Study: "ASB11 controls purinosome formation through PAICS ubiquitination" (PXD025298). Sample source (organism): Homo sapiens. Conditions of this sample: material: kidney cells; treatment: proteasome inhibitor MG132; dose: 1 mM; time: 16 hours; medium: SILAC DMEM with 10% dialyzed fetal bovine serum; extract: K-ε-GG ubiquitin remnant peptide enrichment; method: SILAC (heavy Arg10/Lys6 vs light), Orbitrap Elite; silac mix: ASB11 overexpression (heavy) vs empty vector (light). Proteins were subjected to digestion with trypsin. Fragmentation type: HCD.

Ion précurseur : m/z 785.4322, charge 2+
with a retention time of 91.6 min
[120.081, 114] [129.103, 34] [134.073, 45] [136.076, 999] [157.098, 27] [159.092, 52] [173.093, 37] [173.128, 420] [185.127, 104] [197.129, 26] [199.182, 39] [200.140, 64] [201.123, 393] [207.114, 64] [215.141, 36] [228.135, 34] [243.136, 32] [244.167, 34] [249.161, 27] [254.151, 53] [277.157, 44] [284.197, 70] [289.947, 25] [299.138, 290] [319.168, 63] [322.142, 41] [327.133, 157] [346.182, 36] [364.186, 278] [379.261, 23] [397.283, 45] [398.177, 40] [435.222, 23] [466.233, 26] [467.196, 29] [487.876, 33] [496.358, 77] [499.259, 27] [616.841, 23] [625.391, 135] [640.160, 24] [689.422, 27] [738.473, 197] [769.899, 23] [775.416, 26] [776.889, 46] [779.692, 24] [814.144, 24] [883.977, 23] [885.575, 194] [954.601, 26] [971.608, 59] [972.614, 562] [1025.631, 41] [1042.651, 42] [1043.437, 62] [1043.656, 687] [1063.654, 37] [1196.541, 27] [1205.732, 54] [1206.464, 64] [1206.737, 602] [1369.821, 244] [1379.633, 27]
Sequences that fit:
1. SLYYASFLEVLVR(+10), probability 0.99
Modified residues: a heavy SILAC label on R13
Elemental formula: C69[13C]6H114N12[15N]4O20
Theoretical neutral mass: 1568.8478 Da
Cleavages seen: 8 of 12
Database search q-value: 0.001
Source protein: Eukaryotic translation initiation factor 3 subunit J (EIF3J, O75822)
Protein's organism: Homo sapiens
Precursor neutral mass: 1568.850 Da
Matched peaks: {"136.08": "Y immonium", "173.13": "a_2", "201.12": "b_2", "299.14": "YY-CO internal", "364.19": "b_3", "738.47": "y_6", "327.13": "YY internal", "625.39": "y_5", "120.08": "F immonium", "185.13": "y_1", "496.36": "y_4", "284.20": "y_2", "397.28": "y_3", "277.16": "LY internal", "322.14": "YAS internal", "398.18": "YYA internal", "215.14": "LE-CO internal", "346.18": "b_3-H2O", "243.14": "LE internal", "249.16": "LY-CO internal"}